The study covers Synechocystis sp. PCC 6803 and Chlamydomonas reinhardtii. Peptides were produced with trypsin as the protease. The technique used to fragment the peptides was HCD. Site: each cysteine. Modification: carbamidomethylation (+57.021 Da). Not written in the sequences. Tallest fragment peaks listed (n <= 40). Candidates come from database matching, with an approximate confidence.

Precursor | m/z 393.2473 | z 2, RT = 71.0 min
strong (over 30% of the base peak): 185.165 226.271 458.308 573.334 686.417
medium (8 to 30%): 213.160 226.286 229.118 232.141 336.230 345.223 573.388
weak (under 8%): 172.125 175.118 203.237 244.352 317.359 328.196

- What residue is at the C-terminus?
  Arginine (R).

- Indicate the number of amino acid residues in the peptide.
  The peptide has 7 residues.

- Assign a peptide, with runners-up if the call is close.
  VLDLLGR (99%)

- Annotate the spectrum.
  175.118 (y1), 185.165 (a2), 213.160 (b2), 229.118 (internal LD), 232.141 (y2), 328.196 (y3-NH3), 345.223 (y3), 458.308 (y4), 573.334 (y5), 686.417 (y6)

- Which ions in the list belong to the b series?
  b2.

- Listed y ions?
  y1, y2, y3, y4, y5 and y6.